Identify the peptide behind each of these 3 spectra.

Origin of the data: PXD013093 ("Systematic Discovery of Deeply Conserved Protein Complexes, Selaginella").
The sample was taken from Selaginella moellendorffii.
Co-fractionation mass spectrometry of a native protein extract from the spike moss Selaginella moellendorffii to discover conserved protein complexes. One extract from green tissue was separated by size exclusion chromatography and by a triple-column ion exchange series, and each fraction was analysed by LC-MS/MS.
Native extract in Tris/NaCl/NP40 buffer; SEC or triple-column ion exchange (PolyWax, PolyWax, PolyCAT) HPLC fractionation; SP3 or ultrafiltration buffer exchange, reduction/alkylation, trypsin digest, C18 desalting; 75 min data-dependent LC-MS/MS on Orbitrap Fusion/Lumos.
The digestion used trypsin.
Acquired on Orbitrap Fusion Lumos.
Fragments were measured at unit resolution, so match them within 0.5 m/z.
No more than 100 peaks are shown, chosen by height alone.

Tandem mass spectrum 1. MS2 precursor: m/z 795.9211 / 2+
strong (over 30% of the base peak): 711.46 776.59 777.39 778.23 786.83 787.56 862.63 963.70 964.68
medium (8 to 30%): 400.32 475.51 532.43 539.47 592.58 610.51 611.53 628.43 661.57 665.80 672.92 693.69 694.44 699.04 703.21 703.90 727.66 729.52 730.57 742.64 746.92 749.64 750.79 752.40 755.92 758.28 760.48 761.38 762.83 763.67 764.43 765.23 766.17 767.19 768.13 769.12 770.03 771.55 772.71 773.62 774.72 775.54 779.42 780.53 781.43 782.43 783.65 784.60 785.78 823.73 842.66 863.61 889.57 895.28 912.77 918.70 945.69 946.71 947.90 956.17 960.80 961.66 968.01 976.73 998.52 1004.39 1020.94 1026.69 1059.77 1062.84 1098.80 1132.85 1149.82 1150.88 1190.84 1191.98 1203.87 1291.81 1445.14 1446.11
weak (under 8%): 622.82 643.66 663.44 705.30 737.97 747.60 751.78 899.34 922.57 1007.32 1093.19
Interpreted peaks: 475.51 is y4, 532.43 is y5, 661.57 is y6, 775.54 is y7, 862.63 is y8, 963.70 is y9, 1062.84 is y10, 1149.82 is y11, 1291.81 is y13, 703.21 is y14 2+, 628.43 is b7, 729.52 is b8, 1059.77 is b11, 1203.87 is b13, 643.66 is y6-H2O, 610.51 is b7-H2O, 711.46 is b8-H2O, 1098.80 is b12-H2O, 786.83 is precursor-H2O 2+, 611.53 is b7-H2O M+1, 863.61 is y8 M+1, 964.68 is y9 M+1, 1150.88 is y11 M+1
Assignment: SVIAASVTSNEGSQLK
Match confidence: 99%
Elemental formula: C66H115N19O26 | Cleavages seen: 11 of 15

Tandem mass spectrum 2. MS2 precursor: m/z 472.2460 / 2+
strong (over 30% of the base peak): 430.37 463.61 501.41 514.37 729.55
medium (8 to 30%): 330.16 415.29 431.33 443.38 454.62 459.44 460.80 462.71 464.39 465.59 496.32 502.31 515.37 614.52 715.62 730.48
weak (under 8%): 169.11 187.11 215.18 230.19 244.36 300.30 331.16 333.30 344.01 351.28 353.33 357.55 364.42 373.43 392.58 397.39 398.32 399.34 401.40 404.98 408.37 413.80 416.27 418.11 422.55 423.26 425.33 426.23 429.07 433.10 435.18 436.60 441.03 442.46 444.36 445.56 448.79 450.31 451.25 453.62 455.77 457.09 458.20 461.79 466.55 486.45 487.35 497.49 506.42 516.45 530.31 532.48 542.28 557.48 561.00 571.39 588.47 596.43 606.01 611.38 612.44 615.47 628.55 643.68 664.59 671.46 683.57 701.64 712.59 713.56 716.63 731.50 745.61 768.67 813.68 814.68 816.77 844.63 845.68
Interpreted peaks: 333.30 is y3, 430.37 is y4, 501.41 is y5, 614.52 is y6, 729.55 is y7, 844.63 is y8, 215.18 is b2, 330.16 is b3, 443.38 is b4, 514.37 is b5, 596.43 is y6-H2O, 425.33 is b4-H2O, 496.32 is b5-H2O, 415.29 is a4, 463.61 is precursor-H2O 2+, 426.23 is b4-H2O M+1, 431.33 is y4 M+1, 444.36 is b4 M+1, 497.49 is b5-H2O M+1, 502.31 is y5 M+1, 515.37 is b5 M+1, 730.48 is y7 M+1
Assignment: VDDLAPGTR
Match confidence: 99%
Elemental formula: C39H66N12O15 | Cleavages seen: 6 of 8

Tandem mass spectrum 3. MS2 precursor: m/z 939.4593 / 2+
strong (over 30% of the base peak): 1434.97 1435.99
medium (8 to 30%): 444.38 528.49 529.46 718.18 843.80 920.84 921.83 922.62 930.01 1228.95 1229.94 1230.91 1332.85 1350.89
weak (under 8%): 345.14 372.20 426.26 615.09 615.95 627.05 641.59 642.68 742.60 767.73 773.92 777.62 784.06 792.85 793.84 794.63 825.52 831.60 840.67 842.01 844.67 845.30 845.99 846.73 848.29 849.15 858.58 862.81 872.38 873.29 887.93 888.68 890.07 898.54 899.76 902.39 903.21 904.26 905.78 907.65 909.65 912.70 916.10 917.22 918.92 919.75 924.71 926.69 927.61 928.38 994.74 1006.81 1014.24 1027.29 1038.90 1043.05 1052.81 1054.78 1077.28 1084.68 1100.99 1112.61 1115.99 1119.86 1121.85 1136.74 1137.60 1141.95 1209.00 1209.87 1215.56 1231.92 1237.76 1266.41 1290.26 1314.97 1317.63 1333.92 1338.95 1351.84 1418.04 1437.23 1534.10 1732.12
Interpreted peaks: 528.49 is y5, 641.59 is y6, 742.60 is y7, 843.80 is y8, 1006.81 is y9, 1121.85 is y10, 1434.97 is y13, 718.18 is y13 2+, 1534.10 is y14, 831.60 is y15 2+, 444.38 is b4, 1136.74 is b10, 1237.76 is b11, 1350.89 is b12, 1732.12 is b16, 1332.85 is b12-H2O, 1351.84 is b12 M+1, 1435.99 is y13 M+1
Assignment: SEQVPESDYTTLPNGLK
Match confidence: 99%
Elemental formula: C81H128N20O31 | Cleavages seen: 10 of 16